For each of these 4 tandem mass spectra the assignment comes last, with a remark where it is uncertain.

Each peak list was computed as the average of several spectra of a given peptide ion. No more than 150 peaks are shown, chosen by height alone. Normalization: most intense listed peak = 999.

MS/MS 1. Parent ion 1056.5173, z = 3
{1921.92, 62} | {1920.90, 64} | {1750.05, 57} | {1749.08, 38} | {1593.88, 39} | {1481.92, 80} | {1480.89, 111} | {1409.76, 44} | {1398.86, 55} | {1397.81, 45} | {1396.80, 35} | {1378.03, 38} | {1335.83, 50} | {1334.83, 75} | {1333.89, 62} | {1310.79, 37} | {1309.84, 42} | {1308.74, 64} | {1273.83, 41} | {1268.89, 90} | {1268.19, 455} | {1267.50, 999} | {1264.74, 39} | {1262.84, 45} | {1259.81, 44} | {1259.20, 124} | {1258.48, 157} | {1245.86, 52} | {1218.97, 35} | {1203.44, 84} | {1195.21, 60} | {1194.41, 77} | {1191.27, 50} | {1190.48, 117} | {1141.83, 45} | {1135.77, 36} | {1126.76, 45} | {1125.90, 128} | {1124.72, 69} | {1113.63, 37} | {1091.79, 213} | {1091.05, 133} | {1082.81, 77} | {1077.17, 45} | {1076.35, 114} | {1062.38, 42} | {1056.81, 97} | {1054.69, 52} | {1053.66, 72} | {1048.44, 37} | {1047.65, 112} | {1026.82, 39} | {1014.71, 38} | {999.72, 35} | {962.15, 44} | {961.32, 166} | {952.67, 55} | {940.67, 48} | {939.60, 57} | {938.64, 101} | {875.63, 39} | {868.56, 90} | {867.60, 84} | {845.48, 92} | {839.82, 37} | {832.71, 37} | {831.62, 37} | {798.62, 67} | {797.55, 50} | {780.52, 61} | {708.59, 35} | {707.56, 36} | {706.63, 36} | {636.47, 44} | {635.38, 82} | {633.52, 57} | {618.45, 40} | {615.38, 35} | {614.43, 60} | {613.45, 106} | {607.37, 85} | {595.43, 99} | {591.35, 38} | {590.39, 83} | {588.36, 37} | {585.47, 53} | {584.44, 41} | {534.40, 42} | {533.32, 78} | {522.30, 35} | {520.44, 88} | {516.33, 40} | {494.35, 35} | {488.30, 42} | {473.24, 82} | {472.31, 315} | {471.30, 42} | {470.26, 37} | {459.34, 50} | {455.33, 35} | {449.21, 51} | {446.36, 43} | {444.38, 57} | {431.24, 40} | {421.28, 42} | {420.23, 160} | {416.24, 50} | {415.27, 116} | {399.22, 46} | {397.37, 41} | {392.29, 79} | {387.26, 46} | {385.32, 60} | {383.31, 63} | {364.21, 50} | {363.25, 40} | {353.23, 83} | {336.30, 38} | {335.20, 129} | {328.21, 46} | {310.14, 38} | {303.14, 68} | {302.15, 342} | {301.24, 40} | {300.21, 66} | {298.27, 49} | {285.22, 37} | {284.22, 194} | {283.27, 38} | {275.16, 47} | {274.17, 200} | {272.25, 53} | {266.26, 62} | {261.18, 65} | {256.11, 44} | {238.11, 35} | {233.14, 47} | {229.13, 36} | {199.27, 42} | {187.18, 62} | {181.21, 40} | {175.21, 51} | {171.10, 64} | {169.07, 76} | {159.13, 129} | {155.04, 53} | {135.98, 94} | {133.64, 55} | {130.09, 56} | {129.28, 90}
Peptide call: DWLGYPGPTPYPTEIGNGQWASFLHVHK
ID confidence: 99%
PTMs: none
What each peak is: 159.13 -> W immonium, 266.26 -> y2-18, 274.17 -> a2, 284.22 -> y2, 302.15 -> b2, 383.31 -> y3, 387.26 -> a3, 415.27 -> b3, 472.31 -> b4, 473.24 -> b4 13C, 520.44 -> y4, 607.37 -> a5, 633.52 -> y5, 635.38 -> b5, 636.47 -> b5 13C, 780.52 -> y6, 797.55 -> y14(2+), 845.48 -> y23(3+), 867.60 -> y7, 868.56 -> b8-18, 938.64 -> y8, 939.60 -> y8 13C, 961.32 -> y17(2+), 1091.05 -> y19(2+), 1124.72 -> y9, 1190.48 -> y21(2+), 1259.20 -> b23-18(2+), 1267.50 -> y23(2+), 1268.19 -> b23(2+), 1480.89 -> y13, 1481.92 -> y13 13C, 1593.88 -> y14

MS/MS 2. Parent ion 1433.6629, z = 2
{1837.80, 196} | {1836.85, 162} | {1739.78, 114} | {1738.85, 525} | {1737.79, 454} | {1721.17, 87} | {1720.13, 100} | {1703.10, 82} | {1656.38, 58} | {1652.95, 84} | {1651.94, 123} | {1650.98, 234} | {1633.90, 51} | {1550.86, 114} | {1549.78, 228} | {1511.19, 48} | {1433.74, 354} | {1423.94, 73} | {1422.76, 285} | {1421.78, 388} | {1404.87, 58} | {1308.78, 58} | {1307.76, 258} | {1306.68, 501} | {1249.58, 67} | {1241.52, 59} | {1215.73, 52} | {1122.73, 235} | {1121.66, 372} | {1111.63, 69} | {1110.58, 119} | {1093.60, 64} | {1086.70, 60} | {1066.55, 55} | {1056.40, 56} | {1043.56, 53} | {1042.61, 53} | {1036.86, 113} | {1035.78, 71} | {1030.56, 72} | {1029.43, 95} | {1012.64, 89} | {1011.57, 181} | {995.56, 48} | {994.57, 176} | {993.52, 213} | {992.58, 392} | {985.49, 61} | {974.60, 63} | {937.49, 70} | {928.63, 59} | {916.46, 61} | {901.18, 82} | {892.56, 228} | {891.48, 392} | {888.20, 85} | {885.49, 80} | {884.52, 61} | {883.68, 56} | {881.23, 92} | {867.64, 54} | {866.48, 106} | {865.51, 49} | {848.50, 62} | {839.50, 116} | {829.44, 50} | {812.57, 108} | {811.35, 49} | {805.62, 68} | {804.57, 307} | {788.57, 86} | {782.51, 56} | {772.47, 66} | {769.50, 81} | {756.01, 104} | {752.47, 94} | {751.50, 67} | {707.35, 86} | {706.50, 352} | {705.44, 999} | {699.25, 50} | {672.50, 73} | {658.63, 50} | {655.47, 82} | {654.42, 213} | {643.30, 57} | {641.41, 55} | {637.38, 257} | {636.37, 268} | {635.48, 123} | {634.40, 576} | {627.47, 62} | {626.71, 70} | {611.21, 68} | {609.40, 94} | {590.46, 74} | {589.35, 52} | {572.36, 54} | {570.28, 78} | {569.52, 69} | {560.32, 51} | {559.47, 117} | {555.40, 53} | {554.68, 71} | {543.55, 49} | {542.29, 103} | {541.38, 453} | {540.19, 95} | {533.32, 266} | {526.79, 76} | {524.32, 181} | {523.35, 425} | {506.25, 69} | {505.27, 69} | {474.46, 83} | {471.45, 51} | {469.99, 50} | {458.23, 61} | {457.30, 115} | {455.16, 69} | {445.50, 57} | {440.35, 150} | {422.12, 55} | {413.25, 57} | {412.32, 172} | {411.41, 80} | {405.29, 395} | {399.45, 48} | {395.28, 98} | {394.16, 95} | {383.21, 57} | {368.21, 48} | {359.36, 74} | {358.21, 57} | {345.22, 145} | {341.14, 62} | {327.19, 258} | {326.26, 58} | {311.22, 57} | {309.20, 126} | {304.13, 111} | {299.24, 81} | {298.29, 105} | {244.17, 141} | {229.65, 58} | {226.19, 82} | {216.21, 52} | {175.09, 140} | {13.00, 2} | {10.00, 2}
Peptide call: ENTLTIDNQVSTQ(+0.98)DGQETSVATQTER
ID confidence: 70%
Not ruled out: ENTLTIDN(+0.98)QVSTQDGQETSVATQTER (15%); ENTLTIDNQ(+0.98)VSTQDGQETSVATQTER (10%)
Positional isomers that this scan does not fully resolve.
What each peak is (top candidate): 175.09 -> y1, 216.21 -> a2, 226.19 -> b2-18, 244.17 -> b2, 304.13 -> y2, 327.19 -> b3-18, 345.22 -> b3, 405.29 -> y3, 440.35 -> b4-18, 533.32 -> y4, 541.38 -> b5-18, 559.47 -> b5, 560.32 -> b5 13C, 634.40 -> y5, 635.48 -> y5 13C, 654.42 -> b6-18, 672.50 -> b6, 705.44 -> y6, 706.50 -> y6 13C, 769.50 -> b7-18, 804.57 -> y7, 805.62 -> y7 13C, 884.52 -> b8-17, 891.48 -> y8, 892.56 -> y8 13C, 992.58 -> y9, 993.52 -> y9 13C, 1011.57 -> b9-18, 1012.64 -> b9-18 13C, 1029.43 -> b9, 1030.56 -> b9 13C, 1110.58 -> b10-18, 1121.66 -> y10, 1122.73 -> y10 13C, 1215.73 -> b11, 1249.58 -> y11, 1306.68 -> y12, 1307.76 -> y12 13C, 1421.78 -> y13, 1422.76 -> y13 13C, 1633.90 -> y15-18, 1738.85 -> y16, 1739.78 -> y16 13C

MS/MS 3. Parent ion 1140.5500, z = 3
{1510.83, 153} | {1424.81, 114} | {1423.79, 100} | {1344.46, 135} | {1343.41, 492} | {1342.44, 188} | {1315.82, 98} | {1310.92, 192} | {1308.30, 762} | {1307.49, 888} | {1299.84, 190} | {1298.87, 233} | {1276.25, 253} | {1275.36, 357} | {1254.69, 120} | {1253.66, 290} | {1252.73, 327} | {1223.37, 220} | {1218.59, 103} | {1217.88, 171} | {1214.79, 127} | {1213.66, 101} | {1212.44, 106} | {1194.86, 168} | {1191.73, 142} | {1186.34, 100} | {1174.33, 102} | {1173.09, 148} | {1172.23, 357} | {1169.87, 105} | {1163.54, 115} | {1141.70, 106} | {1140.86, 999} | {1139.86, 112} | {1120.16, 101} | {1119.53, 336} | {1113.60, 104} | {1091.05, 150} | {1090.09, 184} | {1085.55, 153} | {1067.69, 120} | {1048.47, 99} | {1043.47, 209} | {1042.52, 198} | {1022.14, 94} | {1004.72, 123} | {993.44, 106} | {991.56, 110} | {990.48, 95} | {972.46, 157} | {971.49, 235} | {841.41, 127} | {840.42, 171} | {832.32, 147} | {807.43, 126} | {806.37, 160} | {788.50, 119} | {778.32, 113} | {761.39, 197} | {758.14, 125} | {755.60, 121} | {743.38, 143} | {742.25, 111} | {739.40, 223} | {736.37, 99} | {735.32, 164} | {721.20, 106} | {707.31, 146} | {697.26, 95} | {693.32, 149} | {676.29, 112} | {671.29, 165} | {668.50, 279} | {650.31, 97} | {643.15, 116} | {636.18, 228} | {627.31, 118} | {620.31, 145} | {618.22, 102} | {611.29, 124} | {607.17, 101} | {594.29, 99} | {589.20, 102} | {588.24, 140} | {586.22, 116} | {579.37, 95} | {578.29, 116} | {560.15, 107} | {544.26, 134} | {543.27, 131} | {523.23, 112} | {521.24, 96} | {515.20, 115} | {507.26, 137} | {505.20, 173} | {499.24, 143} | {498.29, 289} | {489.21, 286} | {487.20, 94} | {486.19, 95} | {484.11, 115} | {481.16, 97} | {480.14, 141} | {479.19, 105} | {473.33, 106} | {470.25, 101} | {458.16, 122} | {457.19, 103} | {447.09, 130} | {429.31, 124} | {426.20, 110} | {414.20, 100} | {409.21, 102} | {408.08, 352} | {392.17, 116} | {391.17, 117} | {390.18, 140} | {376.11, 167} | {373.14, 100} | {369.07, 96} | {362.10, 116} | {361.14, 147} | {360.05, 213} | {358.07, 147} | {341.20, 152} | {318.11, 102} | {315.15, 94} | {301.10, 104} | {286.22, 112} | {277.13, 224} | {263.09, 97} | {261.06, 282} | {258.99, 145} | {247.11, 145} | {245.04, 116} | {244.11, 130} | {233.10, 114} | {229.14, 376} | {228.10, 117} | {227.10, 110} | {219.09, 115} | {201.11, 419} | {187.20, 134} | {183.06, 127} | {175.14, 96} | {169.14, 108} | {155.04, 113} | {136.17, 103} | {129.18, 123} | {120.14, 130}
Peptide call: DIM(+15.99)EMVAPAGPM(+15.99)YQ(+0.98)AGTLSGNPLAMTAGIHTLK
ID confidence: 60%
Not ruled out: DIMEM(+15.99)VAPAGPM(+15.99)YQ(+0.98)AGTLSGNPLAMTAGIHTLK (30%); DIMEM(+15.99)VAPAGPM(+15.99)YQAGTLSGN(+0.98)PLAMTAGIHTLK (10%)
Positional isomers that this scan does not fully resolve.
What each peak is (top candidate): 136.17 -> Y immonium, 201.11 -> a2, 229.14 -> b2, 358.07 -> b3-18, 376.11 -> b3, 498.29 -> y4, 505.20 -> b4, 594.29 -> y5-17, 611.29 -> y5, 618.22 -> b5-18, 636.18 -> b5, 668.50 -> y6, 735.32 -> b6, 736.37 -> b6 13C, 739.40 -> y7, 806.37 -> b7, 840.42 -> y8, 971.49 -> y9, 972.46 -> y9 13C, 991.56 -> y20(2+), 1042.52 -> y10, 1252.73 -> y12, 1253.66 -> y12 13C, 1307.49 -> y26(2+), 1343.41 -> y27(2+), 1423.79 -> y14, 1510.83 -> y15

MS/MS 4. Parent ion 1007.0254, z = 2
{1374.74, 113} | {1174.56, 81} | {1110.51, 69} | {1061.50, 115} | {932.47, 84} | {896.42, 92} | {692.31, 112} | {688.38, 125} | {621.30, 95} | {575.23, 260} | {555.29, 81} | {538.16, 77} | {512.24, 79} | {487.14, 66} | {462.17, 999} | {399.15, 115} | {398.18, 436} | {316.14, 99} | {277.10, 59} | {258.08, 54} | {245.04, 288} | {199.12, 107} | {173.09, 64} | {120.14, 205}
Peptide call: AFGYTVEALEMLLLPM(+15.99)AK
ID confidence: 90%
PTMs: oxidation on M16
What each peak is: 120.14 -> F immonium, 258.08 -> b3-18, 462.17 -> y4, 512.24 -> a5, 575.23 -> y5, 621.30 -> b6-18, 688.38 -> y6, 932.47 -> y8, 1061.50 -> y9, 1174.56 -> y10, 1374.74 -> y12

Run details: Sample: Zea mays. Fragmentation mode: HCD. Fragment tolerance: 0.5 m/z.